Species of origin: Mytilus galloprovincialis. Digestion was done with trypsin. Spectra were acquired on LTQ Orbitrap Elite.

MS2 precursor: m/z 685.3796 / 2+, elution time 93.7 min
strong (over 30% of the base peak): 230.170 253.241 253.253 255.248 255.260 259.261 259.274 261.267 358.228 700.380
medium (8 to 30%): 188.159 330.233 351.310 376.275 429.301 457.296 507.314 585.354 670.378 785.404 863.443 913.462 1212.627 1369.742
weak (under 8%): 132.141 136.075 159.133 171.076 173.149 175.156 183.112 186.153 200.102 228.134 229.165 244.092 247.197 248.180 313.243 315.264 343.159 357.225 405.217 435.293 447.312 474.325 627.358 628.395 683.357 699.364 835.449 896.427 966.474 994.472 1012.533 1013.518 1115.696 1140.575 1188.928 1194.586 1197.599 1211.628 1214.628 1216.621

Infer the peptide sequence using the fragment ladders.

The precursor is at m/z 685.3796, its charge is 2+, and its neutral mass is 1368.745 Da.

In the y series, reading runs from the C-terminus and begins at water plus a proton (19.018):
y1 376.275: +357.257 = K(+229.16)
y2 507.314: +131.039 = M
y3 670.378: +163.064 = Y
y4 785.404: +115.026 = D
y5 913.462: +128.058 = Q
y6 1012.533: +99.071 = V
From: last y ion; to: whole peptide (MH+); difference: 357.22 = Q with the terminal +229.16

Here is the b series, read from the N-terminus and starting from a proton (1.007):
b1 358.228: +357.221 = Q with the terminal +229.16
b2 457.296: +99.068 = V
b3 585.354: +128.058 = Q
b4 700.380: +115.026 = D
b5 863.443: +163.063 = Y
How far from the last b ion to MH+ minus water? 488.30 = a mass that would fit K(+229.16) + M

The peptide assignment is (+229.16)-QVQDYMK(+229.16), for which the calculated mass is 1368.748 Da.

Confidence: 0.99
Peak assignments:
| m/z | ion |
|---|---|
| 136.08 | immonium Y |
| 230.17 | whole tag |
| 330.23 | a1 |
| 343.16 | VQD internal |
| 358.23 | b1 |
| 376.28 | y1 |
| 429.30 | a2 |
| 457.30 | b2 |
| 507.31 | y2 |
| 585.35 | b3 |
| 670.38 | y3 |
| 683.36 | b4-17 |
| 700.38 | b4 |
| 785.40 | y4 |
| 835.45 | a5 |
| 863.44 | b5 |
| 896.43 | y5-17 |
| 913.46 | y5 |
| 1012.53 | y6 |
| 1369.74 | parent |